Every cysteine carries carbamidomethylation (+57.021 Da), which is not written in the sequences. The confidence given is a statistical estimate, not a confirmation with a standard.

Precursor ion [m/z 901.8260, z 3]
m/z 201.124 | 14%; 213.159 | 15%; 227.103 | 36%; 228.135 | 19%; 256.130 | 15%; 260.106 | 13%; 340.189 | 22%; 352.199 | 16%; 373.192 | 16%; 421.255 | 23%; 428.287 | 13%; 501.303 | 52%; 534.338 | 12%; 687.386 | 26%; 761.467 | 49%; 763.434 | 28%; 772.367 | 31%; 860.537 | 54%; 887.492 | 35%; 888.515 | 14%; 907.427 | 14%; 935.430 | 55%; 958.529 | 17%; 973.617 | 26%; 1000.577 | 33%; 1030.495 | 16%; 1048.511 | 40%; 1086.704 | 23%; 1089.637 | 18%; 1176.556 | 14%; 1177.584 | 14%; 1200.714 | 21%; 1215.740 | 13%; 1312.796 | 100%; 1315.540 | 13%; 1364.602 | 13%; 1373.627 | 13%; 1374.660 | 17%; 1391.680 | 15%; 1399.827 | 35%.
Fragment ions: 421.255 = y(3) +FVR, 534.338 = y(4) +L, 761.467 = y(6) +NL, 860.537 = y(7) +V, 973.617 = y(8) +L, 1086.704 = y(9) +L, 1215.740 = y(10) +E, 1312.796 = y(11) +P, 1399.827 = y(12) +S, 352.199 = b(3) +LTH, 772.367 = b(7), 935.430 = b(8) +Y, 1048.511 = b(9) +L, 1176.556 = b(10) +Q, 1391.680 = b(12) +QS, 1030.495 = b(9)-H2O, 907.427 = a(8), 213.159 = int(LV), 227.103 = int(PE), 228.135 = int(NL), 340.189 = int(PEL)
Peptide call: LTHFSADYLQQSPELLVNLLFVR
Match confidence: 99%
Alternatives: nothing close
PTMs: none
Elemental formula: C126H195N31O35
Monoisotopic mass: 2702.4432 Da
Error: +4.8 ppm
Cleavages seen: 14 of 22
Neutral mass: 2702.456 Da
Order not fixed by the main ion series: L1-H3, F4-D7, N18-L19, F21-R23

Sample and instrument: Digestion of the proteins employed trypsin. Dissociation method: HCD.